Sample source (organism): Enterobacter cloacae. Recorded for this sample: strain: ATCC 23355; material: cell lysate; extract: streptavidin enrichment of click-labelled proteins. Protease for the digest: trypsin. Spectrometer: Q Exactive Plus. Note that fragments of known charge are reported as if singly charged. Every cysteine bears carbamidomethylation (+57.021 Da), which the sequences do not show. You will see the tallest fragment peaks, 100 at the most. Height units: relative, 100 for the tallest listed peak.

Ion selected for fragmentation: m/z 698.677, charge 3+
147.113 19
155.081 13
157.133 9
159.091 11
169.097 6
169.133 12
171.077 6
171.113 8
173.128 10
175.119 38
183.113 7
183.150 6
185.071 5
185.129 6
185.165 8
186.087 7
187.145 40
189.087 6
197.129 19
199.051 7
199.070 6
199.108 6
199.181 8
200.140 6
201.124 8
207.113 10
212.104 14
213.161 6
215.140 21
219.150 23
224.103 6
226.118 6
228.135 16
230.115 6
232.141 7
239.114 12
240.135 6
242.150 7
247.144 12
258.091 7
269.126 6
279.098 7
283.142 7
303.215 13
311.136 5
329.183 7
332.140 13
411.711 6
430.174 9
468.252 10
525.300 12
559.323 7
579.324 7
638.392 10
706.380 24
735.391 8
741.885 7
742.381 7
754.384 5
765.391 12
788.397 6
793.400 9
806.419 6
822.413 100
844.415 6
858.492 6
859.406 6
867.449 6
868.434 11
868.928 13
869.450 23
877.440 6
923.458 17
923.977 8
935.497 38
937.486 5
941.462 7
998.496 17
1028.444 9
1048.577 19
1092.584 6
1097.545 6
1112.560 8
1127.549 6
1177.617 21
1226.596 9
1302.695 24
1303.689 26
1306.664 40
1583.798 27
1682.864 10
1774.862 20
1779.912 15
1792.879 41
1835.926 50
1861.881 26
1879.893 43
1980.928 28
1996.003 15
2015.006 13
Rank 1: ITSGPNW(diox)EEILGGEFEKR (85%); alternatively other (15%)
PTMs: dioxidation on W7; Formula: C92H140N24O32; Theoretical neutral mass: 2093.0065 Da; Share of listed intensity explained: 44%; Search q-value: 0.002; Residues the ladder does not order: S3-W7, G13-E14, F15-E16
Annotation: 155.081 int GP; 159.091 imm W; 171.077 int TS-H2O; 171.113 int LG; 175.119 y1; 187.145 a2; 189.087 int TS; 197.129 b2-H2O; 212.104 int PN; 215.140 b2; 228.135 int LGG; 269.126 int GPN; 303.215 y2; 411.711 y7++; 430.174 int PNW(diox); 468.252 y8++; 579.324 y4; 765.391 y6; 822.413 y7; 859.406 y14-H2O++; 935.497 y8; 1028.444 b9-H2O; 1048.577 y9; 1177.617 y10; 1306.664 y11; 1774.862 y15-H2O; 1861.881 y16-H2O; 1879.893 y16; 1980.928 y17